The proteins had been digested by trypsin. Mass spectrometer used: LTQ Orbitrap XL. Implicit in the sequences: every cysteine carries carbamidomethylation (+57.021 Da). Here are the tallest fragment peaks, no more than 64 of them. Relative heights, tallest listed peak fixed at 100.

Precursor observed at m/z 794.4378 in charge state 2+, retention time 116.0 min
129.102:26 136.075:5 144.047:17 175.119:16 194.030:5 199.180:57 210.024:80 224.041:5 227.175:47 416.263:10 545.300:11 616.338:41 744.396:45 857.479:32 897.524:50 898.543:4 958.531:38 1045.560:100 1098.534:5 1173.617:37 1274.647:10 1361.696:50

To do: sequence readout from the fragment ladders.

Precursor m/z = 794.4378, charge = 2+, neutral mass = 1586.861 Da.

The y series is read from the C-terminus and starts from water plus a proton (19.018):
y1 175.119: +156.101 = R
y3 416.263: +241.144 = tentatively L/I + Q, order unknown
y4 545.300: +129.037 = E
y5 616.338: +71.038 = A
y6 744.396: +128.058 = Q
y7 857.479: +113.083 = L/I
y8 958.531: +101.052 = T
y9 1045.560: +87.029 = S
y10 1173.617: +128.057 = Q
y11 1274.647: +101.030 = T
y12 1361.696: +87.049 = S
Last y ion to MH+: 226.17 = a mass that would fit L/I + L/I

What the steps support is <226.17>STQSTLQAE<241.144>R; they leave the rest open. I and L are not distinguished.

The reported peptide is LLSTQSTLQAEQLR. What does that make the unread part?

- LL: calculated 226.168, observed 226.17
- QL: calculated 241.143, observed 241.144
Total: 1586.863 Da calculated, 1586.861 Da from the precursor.

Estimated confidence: high
Interpreted peaks:
y1: 175.119
a2: 199.180
b2: 227.175
y3: 416.263
y4: 545.300
y5: 616.338
y6: 744.396
y7: 857.479
y8: 958.531
y9: 1045.560
y10: 1173.617
y11: 1274.647
y12: 1361.696